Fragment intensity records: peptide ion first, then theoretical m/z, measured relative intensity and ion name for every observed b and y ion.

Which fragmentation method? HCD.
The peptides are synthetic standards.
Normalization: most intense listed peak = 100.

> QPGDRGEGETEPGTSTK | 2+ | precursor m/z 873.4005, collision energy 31
[248.160, 11] [y(2)]  [335.193, 17] [y(3)]  [590.314, 100] [y(6)]  [674.821, 17] [y(13)++]  [740.332, 6] [b(7)]  [760.845, 17] [y(15)++]  [800.348, 11] [b(16)++]  [809.371, 11] [y(16)++]
[820.405, 6] [y(8)]  [1006.469, 6] [y(10)]  [1156.487, 50] [b(11)]

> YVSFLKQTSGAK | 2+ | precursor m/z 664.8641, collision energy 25
[147.113, 22] [y(1)]  [263.139, 32] [b(2)]  [275.171, 5] [y(3)]  [350.171, 17] [b(3)]  [463.251, 5] [y(5)]  [490.282, 12] [y(9)++]  [497.239, 3] [b(4)]  [533.798, 100] [y(10)++]
[583.332, 17] [y(11)++]  [591.310, 20] [y(6)]  [610.324, 4] [b(5)]  [719.405, 32] [y(7)]  [832.489, 23] [y(8)]  [979.557, 15] [y(9)]  [1066.589, 70] [y(10)]

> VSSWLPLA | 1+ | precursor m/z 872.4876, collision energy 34
[187.108, 5] [b(2)]  [203.139, 10] [y(2)]  [300.192, 100] [y(3)]  [413.276, 16] [y(4)]  [460.219, 13] [b(4)]  [573.303, 9] [b(5)]  [670.356, 2] [b(6)]

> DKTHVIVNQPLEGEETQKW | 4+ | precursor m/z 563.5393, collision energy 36
[205.097, 100] [y(1)]  [244.129, 2] [b(2)]  [303.171, 2] [b(8)+++]  [333.192, 18] [y(2)]  [345.858, 1] [b(9)+++]  [347.698, 6] [b(6)++]  [397.232, 7] [b(7)++]  [454.253, 23] [b(8)++]
[461.251, 5] [y(3)]  [482.236, 3] [b(4)]  [518.283, 41] [b(9)++]  [562.298, 8] [y(4)]  [566.809, 5] [b(10)++]  [581.304, 10] [b(5)]  [623.351, 2] [b(11)++]  [636.327, 2] [y(16)+++]
[691.341, 4] [y(5)]  [694.388, 8] [b(6)]  [793.457, 10] [b(7)]  [877.405, 8] [y(7)]  [907.500, 7] [b(8)]  [1006.448, 8] [y(8)]  [1035.558, 6] [b(9)]

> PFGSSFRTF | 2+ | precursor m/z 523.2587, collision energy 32
[166.086, 4] [y(1)]  [245.128, 13] [b(2)]  [302.150, 4] [b(3)]  [423.235, 2] [y(3)]  [570.303, 4] [y(4)]  [657.336, 8] [y(5)]  [744.367, 11] [y(6)]  [801.389, 100] [y(7)]
[948.457, 76] [y(8)]

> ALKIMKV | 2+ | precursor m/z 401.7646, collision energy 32
[118.086, 38] [y(1)]  [185.128, 27] [b(2)]  [246.181, 89] [y(2)]  [309.704, 39] [y(5)++]  [313.223, 20] [b(3)]  [366.246, 20] [y(6)++]  [377.222, 61] [y(3)]  [426.307, 60] [b(4)]
[490.306, 53] [y(4)]  [557.348, 27] [b(5)]  [618.401, 100] [y(5)]  [685.443, 3] [b(6)]  [731.485, 12] [y(6)]

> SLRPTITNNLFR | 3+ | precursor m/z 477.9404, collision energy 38
[175.119, 100] [y(1)]  [201.123, 9] [b(2)]  [278.166, 3] [b(5)++]  [322.187, 48] [y(2)]  [357.224, 42] [b(3)]  [385.232, 3] [b(7)++]  [435.271, 28] [y(3)]  [549.314, 39] [y(4)]
[555.325, 81] [b(5)]  [663.357, 41] [y(5)]  [668.409, 27] [b(6)]  [764.405, 26] [y(6)]  [769.457, 5] [b(7)]  [883.500, 7] [b(8)]  [997.543, 3] [b(9)]

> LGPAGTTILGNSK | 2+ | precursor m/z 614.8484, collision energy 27
[147.113, 1] [y(1)]  [171.113, 2] [b(2)]  [234.145, 2] [y(2)]  [268.166, 5] [b(3)]  [339.203, 5] [b(4)]  [396.224, 3] [b(5)]  [405.209, 8] [y(4)]  [497.272, 1] [b(6)]
[518.293, 8] [y(5)]  [529.796, 100] [y(11)++]  [558.306, 24] [y(12)++]  [631.377, 5] [y(6)]  [711.404, 1] [b(8)]  [732.425, 9] [y(7)]  [833.473, 8] [y(8)]  [890.494, 24] [y(9)]
[961.531, 8] [y(10)]  [1058.584, 3] [y(11)]  [1115.605, 4] [y(12)]

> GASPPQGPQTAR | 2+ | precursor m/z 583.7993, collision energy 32
[129.066, 1] [b(2)]  [175.119, 1] [y(1)]  [216.098, 2] [b(3)]  [427.728, 18] [y(8)++]  [476.254, 100] [y(9)++]  [519.770, 4] [y(10)++]  [572.315, 4] [y(5)]  [629.337, 11] [y(6)]
[757.395, 6] [y(7)]  [854.448, 30] [y(8)]  [951.501, 9] [y(9)]

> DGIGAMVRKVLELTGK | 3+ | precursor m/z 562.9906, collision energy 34
[147.113, 2] [y(1)]  [173.056, 3] [b(2)]  [204.134, 5] [y(2)]  [286.140, 3] [b(3)]  [305.182, 6] [y(3)]  [343.161, 1] [b(4)]  [418.266, 3] [y(4)]  [547.309, 2] [y(5)]
[571.866, 3] [y(10)++]  [637.387, 9] [y(11)++]  [660.393, 3] [y(6)]  [672.905, 9] [y(12)++]  [701.416, 100] [y(13)++]  [757.958, 6] [y(14)++]  [786.469, 1] [y(15)++]

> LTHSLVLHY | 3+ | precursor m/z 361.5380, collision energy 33
[182.081, 10] [y(1)]  [215.139, 1] [b(2)]  [319.140, 100] [y(2)]  [352.198, 9] [b(3)]  [432.224, 26] [y(3)]  [434.737, 12] [y(7)++]  [439.230, 22] [b(4)]  [451.266, 1] [b(8)++]
[485.261, 5] [y(8)++]  [531.293, 9] [y(4)]  [552.314, 6] [b(5)]  [644.377, 5] [y(5)]  [651.382, 12] [b(6)]  [731.409, 18] [y(6)]

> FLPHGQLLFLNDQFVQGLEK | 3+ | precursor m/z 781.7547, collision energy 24
[147.113, 18] [y(1)]  [261.160, 24] [b(2)]  [276.155, 32] [y(2)]  [337.198, 1] [y(6)++]  [340.679, 3] [b(6)++]  [389.239, 7] [y(3)]  [397.221, 11] [b(7)++]  [410.732, 4] [y(7)++]
[446.261, 71] [y(4)]  [453.763, 33] [b(8)++]  [474.761, 7] [y(8)++]  [495.271, 4] [b(4)]  [527.298, 52] [b(9)++]  [532.275, 7] [y(9)++]  [552.293, 1] [b(5)]  [574.320, 72] [y(5)]
[583.840, 20] [b(10)++]  [589.296, 16] [y(10)++]  [640.861, 12] [b(11)++]  [645.838, 25] [y(11)++]  [673.388, 94] [y(6)]  [680.352, 13] [b(6)]  [698.375, 24] [b(12)++]  [719.372, 15] [y(12)++]
[762.404, 24] [b(13)++]  [775.914, 2] [y(13)++]  [793.436, 49] [b(7)]  [820.456, 95] [y(7)]  [835.938, 22] [b(14)++]  [885.472, 8] [b(15)++]  [906.520, 99] [b(8)]  [948.515, 37] [y(8)]
[949.502, 21] [b(16)++]  [978.012, 6] [b(17)++]  [1034.554, 6] [b(18)++]  [1042.052, 12] [y(18)++]  [1053.588, 100] [b(9)]  [1063.542, 53] [y(9)]  [1099.076, 2] [b(19)++]  [1166.672, 34] [b(10)]
[1177.585, 80] [y(10)]  [1280.715, 8] [b(11)]  [1290.669, 18] [y(11)]  [1395.742, 7] [b(12)]  [1437.737, 11] [y(12)]  [1523.801, 3] [b(13)]

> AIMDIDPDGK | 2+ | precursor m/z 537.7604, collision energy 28
[185.128, 40] [b(2)]  [204.134, 7] [y(2)]  [316.169, 1] [b(3)]  [416.214, 40] [y(4)]  [431.196, 7] [b(4)]  [445.700, 14] [y(8)++]  [502.242, 1] [y(9)++]  [531.241, 14] [y(5)]
[644.325, 21] [y(6)]  [759.352, 48] [y(7)]  [890.392, 100] [y(8)]

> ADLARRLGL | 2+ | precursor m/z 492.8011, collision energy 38
[132.102, 34] [y(1)]  [187.071, 14] [b(2)]  [189.123, 11] [y(2)]  [300.155, 8] [b(3)]  [342.201, 9] [b(6)++]  [343.227, 94] [y(6)++]  [399.769, 100] [y(7)++]  [427.254, 3] [b(8)++]
[457.283, 5] [y(8)++]  [458.309, 8] [y(4)]  [527.294, 3] [b(5)]  [685.447, 2] [y(6)]  [853.500, 6] [b(8)]